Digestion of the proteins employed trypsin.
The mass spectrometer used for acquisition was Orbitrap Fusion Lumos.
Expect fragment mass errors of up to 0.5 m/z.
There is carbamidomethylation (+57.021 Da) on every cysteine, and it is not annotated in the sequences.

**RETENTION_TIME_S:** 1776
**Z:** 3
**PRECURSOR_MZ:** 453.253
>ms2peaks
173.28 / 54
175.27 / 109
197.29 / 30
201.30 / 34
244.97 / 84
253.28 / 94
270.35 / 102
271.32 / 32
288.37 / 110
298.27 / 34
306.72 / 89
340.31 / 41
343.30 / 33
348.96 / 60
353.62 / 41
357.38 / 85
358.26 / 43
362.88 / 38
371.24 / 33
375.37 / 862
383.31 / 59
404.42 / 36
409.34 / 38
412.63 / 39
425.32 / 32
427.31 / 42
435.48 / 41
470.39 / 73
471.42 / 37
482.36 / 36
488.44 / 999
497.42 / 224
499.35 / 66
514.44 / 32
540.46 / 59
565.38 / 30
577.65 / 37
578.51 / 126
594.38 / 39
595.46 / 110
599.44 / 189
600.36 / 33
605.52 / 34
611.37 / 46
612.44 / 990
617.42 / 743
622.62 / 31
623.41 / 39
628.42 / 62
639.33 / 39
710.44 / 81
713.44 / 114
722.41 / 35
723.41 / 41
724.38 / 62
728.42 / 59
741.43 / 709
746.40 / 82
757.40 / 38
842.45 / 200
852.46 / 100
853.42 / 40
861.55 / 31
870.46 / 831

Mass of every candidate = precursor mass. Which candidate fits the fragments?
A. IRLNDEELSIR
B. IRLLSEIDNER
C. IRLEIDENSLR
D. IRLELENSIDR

A; IRLNDEELSIR.

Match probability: 99%
Explained peaks:
mz,ion
175.27,y(1)
244.97,y(4)++
253.28,b(2)-NH3
270.35,b(2)
288.37,y(2)
306.72,b(5)++
357.38,y(3)-H2O
375.37,y(3)
383.31,b(3)
470.39,y(4)-H2O
488.44,y(4)
497.42,b(4)
595.46,b(5)-NH3
599.44,y(5)-H2O
600.36,y(5)-H2O iso1
612.44,b(5)
617.42,y(5)
741.43,b(6)
746.40,y(6)
852.46,b(7)-H2O
853.42,b(7)-H2O iso1
861.55,y(7)
870.46,b(7)